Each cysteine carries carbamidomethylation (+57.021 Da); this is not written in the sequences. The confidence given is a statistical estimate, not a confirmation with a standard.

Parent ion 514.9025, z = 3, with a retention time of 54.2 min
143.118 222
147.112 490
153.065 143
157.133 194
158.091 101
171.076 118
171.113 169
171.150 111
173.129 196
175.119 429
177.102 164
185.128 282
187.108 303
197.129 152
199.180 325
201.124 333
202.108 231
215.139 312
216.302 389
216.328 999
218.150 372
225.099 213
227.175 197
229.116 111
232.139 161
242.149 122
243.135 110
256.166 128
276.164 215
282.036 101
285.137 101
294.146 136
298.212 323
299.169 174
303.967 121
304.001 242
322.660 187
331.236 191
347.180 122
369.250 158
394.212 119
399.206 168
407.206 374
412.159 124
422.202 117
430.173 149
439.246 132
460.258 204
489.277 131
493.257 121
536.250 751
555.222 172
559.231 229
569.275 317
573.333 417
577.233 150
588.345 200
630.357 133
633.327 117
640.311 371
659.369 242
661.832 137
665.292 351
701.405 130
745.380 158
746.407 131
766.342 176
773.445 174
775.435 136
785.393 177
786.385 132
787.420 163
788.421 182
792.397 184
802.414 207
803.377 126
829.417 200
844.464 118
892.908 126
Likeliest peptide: EYHFISTEEMTR - 99%
Formula: C67H99N17O23S; Calculated monoisotopic mass: 1541.6820 Da; Intensity explained: 18%; Bonds covered: 8 of 11; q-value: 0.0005; Precursor neutral mass: 1541.686 Da; Residues the ladder does not order: E1-H3, I5-S6
What each peak is: {"158.091": "y1-NH3", "175.119": "y1", "276.164": "y2", "407.206": "y3", "412.159": "b3-H2O", "430.173": "b3", "536.250": "y4", "559.231": "b4-H2O", "577.233": "b4", "665.292": "y5", "766.342": "y6"}

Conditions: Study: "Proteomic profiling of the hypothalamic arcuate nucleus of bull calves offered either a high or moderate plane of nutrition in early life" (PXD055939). The sample under study is from Bos taurus. Recorded for this sample: material: hypothalamic arcuate nucleus. The sample was digested using trypsin. Measured on Q Exactive HF (HCD).